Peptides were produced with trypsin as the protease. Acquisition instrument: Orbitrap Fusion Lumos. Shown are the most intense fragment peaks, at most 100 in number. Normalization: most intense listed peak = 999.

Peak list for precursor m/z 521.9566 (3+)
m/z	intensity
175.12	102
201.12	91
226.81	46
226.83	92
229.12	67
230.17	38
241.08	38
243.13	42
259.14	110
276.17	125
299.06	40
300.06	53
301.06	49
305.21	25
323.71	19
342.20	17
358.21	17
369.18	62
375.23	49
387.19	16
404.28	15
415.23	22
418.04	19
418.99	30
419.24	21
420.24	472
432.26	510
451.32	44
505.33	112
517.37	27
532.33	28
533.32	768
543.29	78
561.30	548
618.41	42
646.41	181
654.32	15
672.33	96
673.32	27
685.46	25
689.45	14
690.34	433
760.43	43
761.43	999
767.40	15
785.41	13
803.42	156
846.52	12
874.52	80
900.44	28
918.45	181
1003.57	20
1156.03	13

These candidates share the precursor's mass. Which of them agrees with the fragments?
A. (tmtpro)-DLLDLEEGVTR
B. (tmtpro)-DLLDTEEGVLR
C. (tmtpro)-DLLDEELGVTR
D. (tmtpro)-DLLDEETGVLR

A fits best.

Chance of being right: 0.99
Explained peaks:
761.43 b4
533.32 b2
561.30 y5
432.26 y4
420.24 b1
690.34 y6
918.45 y8
646.41 b3
803.42 y7
276.17 y2
505.33 a2
259.14 y2-NH3
175.12 y1
672.33 y6-H2O
201.12 internal VT
874.52 b5
543.29 y5-H2O
229.12 internal LD
375.23 y3
618.41 a3
243.13 internal LE
900.44 y8-H2O
305.21 cleaved tag
415.23 y4-NH3
1003.57 b6
358.21 y3-NH3
342.20 internal LLD
387.19 internal EGVT
785.41 y7-H2O
846.52 a5